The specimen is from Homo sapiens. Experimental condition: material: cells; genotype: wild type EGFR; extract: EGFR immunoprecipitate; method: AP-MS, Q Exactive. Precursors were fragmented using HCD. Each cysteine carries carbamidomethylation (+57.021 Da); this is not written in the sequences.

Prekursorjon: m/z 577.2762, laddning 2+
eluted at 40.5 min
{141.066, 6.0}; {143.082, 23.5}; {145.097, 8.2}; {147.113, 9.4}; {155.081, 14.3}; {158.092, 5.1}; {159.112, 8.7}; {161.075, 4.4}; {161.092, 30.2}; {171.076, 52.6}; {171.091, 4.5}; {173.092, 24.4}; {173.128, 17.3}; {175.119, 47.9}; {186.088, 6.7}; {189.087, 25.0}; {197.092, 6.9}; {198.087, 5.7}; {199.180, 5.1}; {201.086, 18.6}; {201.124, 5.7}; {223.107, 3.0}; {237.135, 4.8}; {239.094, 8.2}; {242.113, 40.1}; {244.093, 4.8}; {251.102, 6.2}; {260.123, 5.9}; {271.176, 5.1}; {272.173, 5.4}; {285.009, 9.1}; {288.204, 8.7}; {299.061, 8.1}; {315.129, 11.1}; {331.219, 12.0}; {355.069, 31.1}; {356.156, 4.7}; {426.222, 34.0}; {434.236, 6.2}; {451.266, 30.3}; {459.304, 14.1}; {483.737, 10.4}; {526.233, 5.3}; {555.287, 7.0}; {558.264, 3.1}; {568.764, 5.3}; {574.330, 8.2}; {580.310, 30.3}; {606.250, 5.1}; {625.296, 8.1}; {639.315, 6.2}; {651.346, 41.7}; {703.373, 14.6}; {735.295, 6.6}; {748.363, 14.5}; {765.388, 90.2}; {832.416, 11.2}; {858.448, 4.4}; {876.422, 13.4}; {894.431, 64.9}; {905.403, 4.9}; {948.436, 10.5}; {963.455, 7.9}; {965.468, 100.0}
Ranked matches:
- STAENAEYLR [almost certain]
Mods: none; Formula: C48H76N14O19; Mass error: -2.8 ppm; Explained intensity: 68%; Cleavages seen: 8 of 9; Species: Homo sapiens; Precursor neutral mass: 1152.538 Da; Order not shown by the fragments: S1-T2
Interpreted peaks:
145.097  int. TA-CO
155.081  int. TA-H2O
158.092  y1-NH3
161.092  a2
171.076  b2-H2O
173.092  int. TA
175.119  y1
186.088  int. NA
189.087  b2
201.086  int. AE
242.113  b3-H2O
244.093  int. EN
260.123  b3
271.176  y2-NH3
288.204  y2
315.129  int. AEN
434.236  y3-NH3
451.266  y3
568.764  precursor-NH3++
580.310  y4
651.346  y5
748.363  y6-NH3
765.388  y6
876.422  y7-H2O
894.431  y7
948.436  y8-NH3
965.468  y8